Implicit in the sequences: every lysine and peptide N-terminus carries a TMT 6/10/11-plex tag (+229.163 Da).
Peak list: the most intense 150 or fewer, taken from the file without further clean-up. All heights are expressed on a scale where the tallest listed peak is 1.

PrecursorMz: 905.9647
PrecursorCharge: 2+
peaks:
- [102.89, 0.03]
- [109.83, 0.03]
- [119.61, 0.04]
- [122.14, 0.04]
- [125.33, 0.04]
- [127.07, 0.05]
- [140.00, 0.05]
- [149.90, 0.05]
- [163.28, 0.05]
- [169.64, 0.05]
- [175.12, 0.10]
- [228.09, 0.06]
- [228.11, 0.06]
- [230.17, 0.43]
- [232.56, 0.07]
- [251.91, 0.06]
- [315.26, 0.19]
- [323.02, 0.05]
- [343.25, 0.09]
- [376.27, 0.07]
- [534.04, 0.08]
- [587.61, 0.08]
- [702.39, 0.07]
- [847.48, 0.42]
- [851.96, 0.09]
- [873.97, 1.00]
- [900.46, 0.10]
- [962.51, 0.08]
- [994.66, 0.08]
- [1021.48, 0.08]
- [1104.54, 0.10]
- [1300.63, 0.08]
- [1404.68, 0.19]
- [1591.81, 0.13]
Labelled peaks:
  175.12 y1 +R
  847.48 y7
  962.51 y8 +D
  343.25 b1 +I
  702.39 b4 +TEE
  1021.48 b7 +M[Oxidation]DG
  1404.68 y12-CH4SO
  900.46 b6-CH4SO
  1104.54 b8-CH4SO
  315.26 a1
  873.97 prec-CH4SO++
  230.17 intact tag
Proposed peptide: ITEEM[Oxidation]DGFLQNLR
Match probability: 0.99
Chemical formula: C75[13C]4H128N19[15N]O26S
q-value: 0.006
From protein: Phosphomannomutase (PMM2, A0A8C0MW77)
Protein positions: 29-41
Taxon: Canis lupus
Observed mass: 1809.915 Da
Order not fixed by the main ion series: T2-E4, F8-L12

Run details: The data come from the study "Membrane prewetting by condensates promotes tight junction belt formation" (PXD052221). Organism(s): Canis lupus familiaris. Conditions of this sample: strain: MDCK-II. Digestion enzyme: trypsin. Acquired on Orbitrap Fusion Lumos.